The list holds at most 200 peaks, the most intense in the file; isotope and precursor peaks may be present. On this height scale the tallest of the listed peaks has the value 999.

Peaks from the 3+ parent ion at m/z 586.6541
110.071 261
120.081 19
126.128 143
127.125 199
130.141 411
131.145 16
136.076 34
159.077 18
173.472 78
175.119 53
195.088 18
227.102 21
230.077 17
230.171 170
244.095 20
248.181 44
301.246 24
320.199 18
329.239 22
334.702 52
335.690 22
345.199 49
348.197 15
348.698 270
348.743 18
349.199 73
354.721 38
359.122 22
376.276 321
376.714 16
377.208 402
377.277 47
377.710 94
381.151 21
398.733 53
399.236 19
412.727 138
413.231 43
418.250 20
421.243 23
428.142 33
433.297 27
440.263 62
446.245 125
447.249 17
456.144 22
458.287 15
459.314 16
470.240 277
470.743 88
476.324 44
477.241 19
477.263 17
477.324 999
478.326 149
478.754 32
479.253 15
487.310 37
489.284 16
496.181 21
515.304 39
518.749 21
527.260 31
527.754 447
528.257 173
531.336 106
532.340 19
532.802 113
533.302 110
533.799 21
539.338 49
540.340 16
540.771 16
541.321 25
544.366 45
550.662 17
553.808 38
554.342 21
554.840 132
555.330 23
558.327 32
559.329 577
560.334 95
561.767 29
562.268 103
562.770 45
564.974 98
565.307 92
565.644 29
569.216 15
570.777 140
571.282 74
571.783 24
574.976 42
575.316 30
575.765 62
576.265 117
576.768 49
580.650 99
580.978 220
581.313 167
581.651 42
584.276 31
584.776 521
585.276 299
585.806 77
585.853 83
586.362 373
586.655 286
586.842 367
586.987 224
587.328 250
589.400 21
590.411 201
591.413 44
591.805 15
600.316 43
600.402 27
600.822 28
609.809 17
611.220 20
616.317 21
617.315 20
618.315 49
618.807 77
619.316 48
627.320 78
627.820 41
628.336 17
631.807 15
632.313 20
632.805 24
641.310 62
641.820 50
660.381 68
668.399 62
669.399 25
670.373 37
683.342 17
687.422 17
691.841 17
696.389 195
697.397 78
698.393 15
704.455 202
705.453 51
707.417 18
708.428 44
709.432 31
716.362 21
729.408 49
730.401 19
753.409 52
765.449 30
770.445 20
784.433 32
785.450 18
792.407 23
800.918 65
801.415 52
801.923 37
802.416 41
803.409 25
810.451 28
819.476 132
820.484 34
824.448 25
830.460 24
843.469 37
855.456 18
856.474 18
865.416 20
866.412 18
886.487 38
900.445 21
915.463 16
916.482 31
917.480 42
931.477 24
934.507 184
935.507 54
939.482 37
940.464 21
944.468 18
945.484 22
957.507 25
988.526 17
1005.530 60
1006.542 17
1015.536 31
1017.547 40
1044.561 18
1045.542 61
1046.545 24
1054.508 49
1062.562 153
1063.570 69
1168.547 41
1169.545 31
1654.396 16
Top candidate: (+229.16)-DTLHGADDNITK(+229.16) (prob. 0.99)
Monoisotopic mass: 1756.9361 Da | Matched intensity: 65% | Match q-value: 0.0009 | Taxon: Chlamydomonas reinhardtii | Measured neutral mass: 1756.940 Da | Residues the ladder does not order: none
Assigned peaks:
mz,ion
110.07,H immonium
126.13,reporter
127.13,reporter
130.14,reporter
131.15,reporter
195.09,internal HG
230.08,internal DN
230.17,cleaved tag
244.10,internal GAD
345.20,b1
348.70,b4²⁺
349.20,b4²⁺ M+1
359.12,internal GADD
376.28,y1
377.21,b5²⁺
377.28,y1 M+1
377.71,b5²⁺ M+1
381.15,internal HGAD
412.73,b6²⁺
413.23,b6²⁺ M+1
418.25,a2
446.25,b2
447.25,b2 M+1
459.31,y2-H2O
470.24,b7²⁺
470.74,b7²⁺ M+1
477.32,y2
478.33,y2 M+1
518.75,b8-H2O²⁺
527.75,b8²⁺
528.26,b8²⁺ M+1
531.34,a3
532.34,a3 M+1
541.32,b3-H2O
559.33,b3
560.33,b3 M+1
575.77,b9-H2O²⁺
576.27,b9-NH3²⁺
576.77,b9-NH3²⁺ M+1
580.65,p-H2O³⁺
580.98,p-NH3³⁺
581.31,p-NH3³⁺ M+1
581.65,p-NH3³⁺ M+2
584.78,b9²⁺
585.28,b9²⁺ M+1
586.66,p³⁺
586.99,p³⁺ M+1
590.41,y3
591.41,y3 M+1
591.81,y9-NH3²⁺
600.32,y9²⁺
600.82,y9²⁺ M+1
632.31,b10-H2O²⁺
632.81,b10-NH3²⁺
687.42,y4-NH3
691.84,b11²⁺
696.39,b4
697.40,b4 M+1
704.46,y4
705.45,y4 M+1
753.41,b5
819.48,y5
820.48,y5 M+1
824.45,b6
917.48,y6-NH3
934.51,y6
935.51,y6 M+1
939.48,b7
988.53,y7-NH3
1044.56,y8-H2O
1045.54,y8-NH3
1046.55,y8-NH3 M+1
1054.51,b8
1062.56,y8
1063.57,y8 M+1
1168.55,b9
1169.55,b9 M+1

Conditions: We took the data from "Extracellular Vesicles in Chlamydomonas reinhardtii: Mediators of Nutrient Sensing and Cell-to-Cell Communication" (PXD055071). The specimen is from Chlamydomonas reinhardtii. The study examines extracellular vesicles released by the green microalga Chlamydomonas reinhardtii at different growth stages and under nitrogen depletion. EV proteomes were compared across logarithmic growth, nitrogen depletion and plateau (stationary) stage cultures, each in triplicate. Conditions of this sample: material: extracellular vesicles from culture medium. The sample was digested using trypsin. The spectra come from Orbitrap Fusion, and fragmentation was by HCD.